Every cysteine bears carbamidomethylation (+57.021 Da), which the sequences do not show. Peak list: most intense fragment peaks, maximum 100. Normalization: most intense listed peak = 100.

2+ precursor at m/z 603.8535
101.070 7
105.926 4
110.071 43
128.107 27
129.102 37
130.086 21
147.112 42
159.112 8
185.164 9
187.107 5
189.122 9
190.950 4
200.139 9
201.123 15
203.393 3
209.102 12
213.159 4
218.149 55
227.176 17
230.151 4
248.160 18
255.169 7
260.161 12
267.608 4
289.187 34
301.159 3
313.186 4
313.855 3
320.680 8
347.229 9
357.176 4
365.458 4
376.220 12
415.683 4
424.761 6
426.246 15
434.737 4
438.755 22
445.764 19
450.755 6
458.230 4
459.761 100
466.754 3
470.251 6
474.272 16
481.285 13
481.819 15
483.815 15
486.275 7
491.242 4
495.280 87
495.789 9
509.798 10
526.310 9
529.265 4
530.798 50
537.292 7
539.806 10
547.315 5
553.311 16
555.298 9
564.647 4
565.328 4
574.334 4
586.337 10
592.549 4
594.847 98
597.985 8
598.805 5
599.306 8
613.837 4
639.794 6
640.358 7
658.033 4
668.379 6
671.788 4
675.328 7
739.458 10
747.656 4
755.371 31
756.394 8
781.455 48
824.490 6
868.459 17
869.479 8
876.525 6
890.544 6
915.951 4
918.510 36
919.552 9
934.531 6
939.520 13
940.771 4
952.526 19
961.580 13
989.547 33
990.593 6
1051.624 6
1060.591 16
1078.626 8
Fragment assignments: 147.112: y1 | 218.149: y2 | 289.187: y3 | 426.246: y4 | 668.379: y6 | 952.526: y8 | 526.310: y9²⁺ | 255.169: b2 | 781.455: b6 | 918.510: b7 | 459.761: b7²⁺ | 989.547: b8 | 495.280: b8²⁺ | 1060.591: b9 | 530.798: b9²⁺ | 129.102: y1-H2O | 130.086: y1-NH3 | 200.139: y2-H2O | 201.123: y2-NH3 | 934.531: y8-H2O | 450.755: b7-H2O²⁺ | 486.275: b8-H2O²⁺ | 128.107: a1 | 227.176: a2 | 594.847: prec-H2O²⁺ | 209.102: internal HA | 101.070: Q immonium | 110.071: H immonium
Assignment: (ac)-LVQRLEHAAK
Est. probability: 0.99
Close rivals: n/a
Formula: C53H91N17O15; Calculated monoisotopic mass: 1205.6881 Da; Explained intensity: 60%; Bond coverage: 7 of 9; Order taken from the database: Q3-R4, L5-E6

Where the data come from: The sample was obtained from Homo sapiens. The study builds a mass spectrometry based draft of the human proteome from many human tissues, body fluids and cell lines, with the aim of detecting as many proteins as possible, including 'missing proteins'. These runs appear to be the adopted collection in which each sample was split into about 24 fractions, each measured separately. Protease used: trypsin. Ions fragmented via HCD.